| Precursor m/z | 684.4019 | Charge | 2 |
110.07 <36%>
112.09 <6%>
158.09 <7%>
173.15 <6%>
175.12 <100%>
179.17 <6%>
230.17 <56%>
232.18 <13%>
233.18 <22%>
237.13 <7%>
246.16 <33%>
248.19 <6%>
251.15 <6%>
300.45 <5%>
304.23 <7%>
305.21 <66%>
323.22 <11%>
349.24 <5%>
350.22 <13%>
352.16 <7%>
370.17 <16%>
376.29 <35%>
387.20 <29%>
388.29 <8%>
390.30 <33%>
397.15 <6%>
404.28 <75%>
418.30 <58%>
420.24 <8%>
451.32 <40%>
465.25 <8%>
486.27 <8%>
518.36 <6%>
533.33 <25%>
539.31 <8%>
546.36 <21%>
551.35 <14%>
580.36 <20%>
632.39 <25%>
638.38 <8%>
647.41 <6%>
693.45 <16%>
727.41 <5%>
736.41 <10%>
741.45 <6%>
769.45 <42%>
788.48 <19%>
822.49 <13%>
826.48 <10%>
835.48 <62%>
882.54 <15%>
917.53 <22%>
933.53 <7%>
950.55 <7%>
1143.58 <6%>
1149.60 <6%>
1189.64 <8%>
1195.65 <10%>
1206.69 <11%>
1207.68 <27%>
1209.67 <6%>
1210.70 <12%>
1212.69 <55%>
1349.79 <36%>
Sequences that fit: {"[+304.2071]-IDVHLVPDR": "firm"}
Modified residues: a TMTpro tag on the N-terminus
Molecular formula: C55[13C]7H103N15[15N]2O17
Monoisotopic mass: 1366.7893 Da
Precursor error: -0.1 ppm
Matched intensity: 44%
Protein match: Complement factor H (CFH, P08603)
Residues: 574-582
Taxon: Homo sapiens
Measured neutral mass: 1366.789 Da
Peaks accounted for:
110.07 <36%> [H immonium]
112.09 <6%> [R-NH3 immonium]
158.09 <7%> [y1-NH3]
173.15 <6%> [?]
175.12 <100%> [y1]
179.17 <6%> [?]
230.17 <56%> [?]
232.18 <13%> [?]
233.18 <22%> [?]
237.13 <7%> [?]
246.16 <33%> [?]
248.19 <6%> [?]
251.15 <6%> [?]
300.45 <5%> [?]
304.23 <7%> [?]
305.21 <66%> [intact tag]
323.22 <11%> [?]
349.24 <5%> [?]
350.22 <13%> [int. VHL]
352.16 <7%> [int. DVH]
370.17 <16%> [y3-NH3]
376.29 <35%> [?]
387.20 <29%> [y3]
388.29 <8%> [?]
390.30 <33%> [a1]
397.15 <6%> [?]
404.28 <75%> [?]
418.30 <58%> [b1]
420.24 <8%> [?]
451.32 <40%> [?]
465.25 <8%> [int. DVHL]
486.27 <8%> [y4]
518.36 <6%> [?]
533.33 <25%> [b2]
539.31 <8%> [?]
546.36 <21%> [?]
551.35 <14%> [?]
580.36 <20%> [?]
632.39 <25%> [b3]
638.38 <8%> [?]
647.41 <6%> [?]
693.45 <16%> [?]
727.41 <5%> [?]
736.41 <10%> [y6]
741.45 <6%> [a4]
769.45 <42%> [b4]
788.48 <19%> [?]
822.49 <13%> [?]
826.48 <10%> [?]
835.48 <62%> [y7]
882.54 <15%> [b5]
917.53 <22%> [?]
933.53 <7%> [?]
950.55 <7%> [?]
1143.58 <6%> [?]
1149.60 <6%> [?]
1189.64 <8%> [?]
1195.65 <10%> [?]
1206.69 <11%> [?]
1207.68 <27%> [?]
1209.67 <6%> [?]
1210.70 <12%> [?]
1212.69 <55%> [?]
1349.79 <36%> [?]

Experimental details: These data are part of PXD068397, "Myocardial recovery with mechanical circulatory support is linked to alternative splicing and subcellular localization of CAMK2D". The analysed material came from Homo sapiens. Peptides were produced with trypsin as the protease. Instrument | Q Exactive HF-X. Note that fragments of known charge are reported as if singly charged.